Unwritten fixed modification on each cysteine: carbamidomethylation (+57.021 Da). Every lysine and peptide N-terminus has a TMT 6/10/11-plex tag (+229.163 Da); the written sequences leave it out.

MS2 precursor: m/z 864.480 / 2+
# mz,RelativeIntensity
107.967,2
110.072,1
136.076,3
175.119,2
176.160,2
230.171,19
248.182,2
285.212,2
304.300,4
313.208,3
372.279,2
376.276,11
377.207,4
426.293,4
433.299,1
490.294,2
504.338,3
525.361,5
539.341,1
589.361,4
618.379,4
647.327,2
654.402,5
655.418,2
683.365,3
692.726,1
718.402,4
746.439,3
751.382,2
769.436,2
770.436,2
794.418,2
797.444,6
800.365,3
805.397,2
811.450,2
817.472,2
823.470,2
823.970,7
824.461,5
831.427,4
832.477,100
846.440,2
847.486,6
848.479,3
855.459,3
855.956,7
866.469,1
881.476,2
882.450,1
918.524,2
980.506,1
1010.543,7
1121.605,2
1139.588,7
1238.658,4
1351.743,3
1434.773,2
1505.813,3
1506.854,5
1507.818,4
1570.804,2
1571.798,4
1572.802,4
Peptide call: M(+15.99)LVEYTQNQK
Confidence: 0.99
Calculated mass: 1726.9330 Da
Intensity explained: 67%
Bonds covered: 9 of 9
Observed mass: 1726.945 Da
Explained peaks:
136.08,immonium Y
230.17,intact tag
376.28,y1
377.21,b1
426.29,b2-CH4SO
490.29,b2
504.34,y2
525.36,b3-CH4SO
589.36,b3
618.38,y3
654.40,b4-CH4SO
718.40,b4
746.44,y4
817.47,b5-CH4SO
832.48,precursor-CH4SO++
847.49,y5
855.46,precursor-H2O++
855.96,precursor-NH3++
881.48,b5
1010.54,y6
1139.59,y7
1238.66,y8
1351.74,y9

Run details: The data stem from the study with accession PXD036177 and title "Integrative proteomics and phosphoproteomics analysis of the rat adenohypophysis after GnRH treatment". Sample: Rattus norvegicus. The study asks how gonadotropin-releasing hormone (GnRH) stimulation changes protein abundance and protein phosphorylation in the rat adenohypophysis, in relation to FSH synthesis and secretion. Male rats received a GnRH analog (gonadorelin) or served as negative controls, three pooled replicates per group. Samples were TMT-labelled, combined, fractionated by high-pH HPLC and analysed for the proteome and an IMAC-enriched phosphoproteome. Sample details: material: adenohypophysis; multiplexed conditions: negative control and GnRH (gonadorelin) treated. The enzyme used for digestion was trypsin. Mass spectrometer: Q Exactive HF. Fragmentation method: HCD.